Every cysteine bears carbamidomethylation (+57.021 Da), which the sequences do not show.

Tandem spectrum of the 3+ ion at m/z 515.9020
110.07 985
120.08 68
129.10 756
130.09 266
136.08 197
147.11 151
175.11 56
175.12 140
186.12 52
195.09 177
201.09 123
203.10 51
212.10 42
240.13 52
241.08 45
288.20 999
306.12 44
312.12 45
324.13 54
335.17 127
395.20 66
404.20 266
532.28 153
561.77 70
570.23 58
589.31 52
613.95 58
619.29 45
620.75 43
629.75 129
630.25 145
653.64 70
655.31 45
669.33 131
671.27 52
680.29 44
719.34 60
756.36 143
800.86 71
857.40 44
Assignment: HGEYTTTSHEDIR
Confidence: secure, 99%
Modifications: none
Precursor error: -0.9 ppm
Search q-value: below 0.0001
Observed mass: 1544.684 Da
Peak annotations: 288.20: y2, 110.07: H immonium, 136.08: Y immonium, 195.09: b2, 532.28: y4, 630.25: b11++ iso1, 756.36: y6, 175.12: y1, 669.33: y5, 629.75: b11++, 335.17: y5++, 570.23: b5-H2O, 175.11: TT-CO internal, 324.13: b3, 671.27: b6-H2O, 203.10: TT internal, 857.40: y7, 306.12: b3-H2O, 620.75: b11-H2O++

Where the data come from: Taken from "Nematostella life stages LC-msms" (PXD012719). organism=Nematostella vectensis. The digestion used trypsin. Spectra from Q Exactive, fragmentation method HCD.